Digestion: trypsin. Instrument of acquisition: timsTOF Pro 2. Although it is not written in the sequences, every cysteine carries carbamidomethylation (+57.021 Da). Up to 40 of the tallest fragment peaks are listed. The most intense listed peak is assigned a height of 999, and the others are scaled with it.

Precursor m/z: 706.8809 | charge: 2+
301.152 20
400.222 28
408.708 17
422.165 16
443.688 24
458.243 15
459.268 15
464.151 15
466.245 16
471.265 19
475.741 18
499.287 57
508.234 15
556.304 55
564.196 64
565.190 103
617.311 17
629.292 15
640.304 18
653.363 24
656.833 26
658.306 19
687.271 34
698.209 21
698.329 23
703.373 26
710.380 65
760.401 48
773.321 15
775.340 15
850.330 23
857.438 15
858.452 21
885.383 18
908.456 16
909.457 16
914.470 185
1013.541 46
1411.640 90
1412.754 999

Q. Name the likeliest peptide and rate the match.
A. GKDVVGFGPPPQSK
Est. probability: 99%

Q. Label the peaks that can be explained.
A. y6+ (653.363), y7+ (710.380), y9+ (914.470), y10+ (1013.541), b3+ (301.152), b4+ (400.222), b5+ (499.287), b6+ (556.304), b7+ (703.373), b8+ (760.401), b9+ (857.438), precursor+ (1412.754)